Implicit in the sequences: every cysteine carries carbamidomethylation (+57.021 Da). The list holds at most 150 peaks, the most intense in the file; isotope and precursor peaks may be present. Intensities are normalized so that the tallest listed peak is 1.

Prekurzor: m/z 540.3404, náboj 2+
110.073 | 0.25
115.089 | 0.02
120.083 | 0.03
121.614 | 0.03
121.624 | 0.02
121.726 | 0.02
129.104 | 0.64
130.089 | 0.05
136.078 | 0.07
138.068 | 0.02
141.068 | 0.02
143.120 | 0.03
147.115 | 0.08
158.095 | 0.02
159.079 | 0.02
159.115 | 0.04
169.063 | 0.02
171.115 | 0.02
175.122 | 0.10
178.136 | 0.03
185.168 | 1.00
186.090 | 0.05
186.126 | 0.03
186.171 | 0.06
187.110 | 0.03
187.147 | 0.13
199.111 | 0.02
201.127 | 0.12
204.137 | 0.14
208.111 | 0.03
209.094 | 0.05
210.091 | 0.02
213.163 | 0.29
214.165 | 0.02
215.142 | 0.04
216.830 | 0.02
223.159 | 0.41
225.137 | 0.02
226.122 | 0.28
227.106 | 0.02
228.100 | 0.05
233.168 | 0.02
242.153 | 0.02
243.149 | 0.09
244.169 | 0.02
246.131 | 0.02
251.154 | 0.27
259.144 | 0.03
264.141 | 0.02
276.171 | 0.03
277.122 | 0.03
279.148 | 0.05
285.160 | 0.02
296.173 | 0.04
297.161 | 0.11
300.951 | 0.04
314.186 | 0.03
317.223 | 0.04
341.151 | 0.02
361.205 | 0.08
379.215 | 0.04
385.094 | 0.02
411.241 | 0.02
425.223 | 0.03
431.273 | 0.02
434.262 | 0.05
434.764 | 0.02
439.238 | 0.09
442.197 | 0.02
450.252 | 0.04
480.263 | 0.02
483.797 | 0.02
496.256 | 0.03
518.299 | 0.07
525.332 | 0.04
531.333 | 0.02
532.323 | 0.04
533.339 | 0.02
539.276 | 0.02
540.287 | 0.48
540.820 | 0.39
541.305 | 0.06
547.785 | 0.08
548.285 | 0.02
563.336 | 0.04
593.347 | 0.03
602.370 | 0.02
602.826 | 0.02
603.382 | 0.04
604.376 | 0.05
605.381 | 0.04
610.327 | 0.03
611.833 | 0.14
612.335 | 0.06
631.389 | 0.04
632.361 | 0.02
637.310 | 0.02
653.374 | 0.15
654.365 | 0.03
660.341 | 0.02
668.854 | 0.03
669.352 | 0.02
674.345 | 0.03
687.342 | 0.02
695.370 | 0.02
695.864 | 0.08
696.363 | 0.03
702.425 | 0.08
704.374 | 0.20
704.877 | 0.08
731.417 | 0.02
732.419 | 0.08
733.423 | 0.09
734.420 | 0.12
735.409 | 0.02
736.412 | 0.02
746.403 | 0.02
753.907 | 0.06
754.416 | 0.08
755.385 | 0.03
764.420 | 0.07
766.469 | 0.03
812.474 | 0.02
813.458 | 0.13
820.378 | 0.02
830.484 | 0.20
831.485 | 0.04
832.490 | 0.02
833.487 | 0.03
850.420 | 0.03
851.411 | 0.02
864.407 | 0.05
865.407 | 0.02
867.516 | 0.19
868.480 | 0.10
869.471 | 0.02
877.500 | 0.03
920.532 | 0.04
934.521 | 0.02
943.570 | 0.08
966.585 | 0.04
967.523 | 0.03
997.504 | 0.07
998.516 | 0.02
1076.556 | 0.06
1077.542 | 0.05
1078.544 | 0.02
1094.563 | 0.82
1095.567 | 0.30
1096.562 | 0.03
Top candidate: IVTIQHLQK
Estimated probability: 98%
Modifications: none
Elemental formula: C49H86N14O13
Theoretical neutral mass: 1078.6499 Da
Matched intensity: 24%
Protein match: ABC transporter (ATP-binding protein) efflux of cationic peptides bacitracin ABC efflux transporter (yxdL, A0A1D2L950)
Residues: 5-13
Protein's organism: Brochothrix thermosphacta
Neutral mass: 1078.666 Da
What each peak is: a2 185.17 | y1-18 129.10 | b2 213.16 | immonium H 110.07 | y7 867.52 | y1 147.12 | a2 isotope 186.17 | y1-17 130.09 | y7^2 434.26 | y8 966.59 | y6 766.47 | y7^2 isotope 434.76 | y8^2 483.80 | internal TIQH 480.26 | parent-18^2 531.33 | b2 isotope 214.17
Looks chimeric with: HIQAISNLGK/2 at m/z 540.82, with y2 204.14 | b2 251.15 | y3 317.22 | b3 379.22 | b4 450.25 | y5 518.30 | b5 563.34 | y6 631.39 | y7 702.43 | b7 764.42 | y8 830.48 | b8 877.50 | b9 934.52 | y9 943.57

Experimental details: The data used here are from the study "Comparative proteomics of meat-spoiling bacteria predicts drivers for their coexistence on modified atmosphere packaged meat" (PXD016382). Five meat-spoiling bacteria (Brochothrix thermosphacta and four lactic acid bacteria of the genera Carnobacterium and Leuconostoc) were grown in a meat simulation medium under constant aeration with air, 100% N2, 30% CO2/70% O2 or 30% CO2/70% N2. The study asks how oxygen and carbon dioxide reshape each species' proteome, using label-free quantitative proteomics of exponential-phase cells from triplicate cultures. Sample conditions: material: bacterial cells; medium: meat simulation medium; time: exponential growth phase. Proteins were digested with trypsin. Instrument and fragmentation method: Q Exactive HF-X, HCD.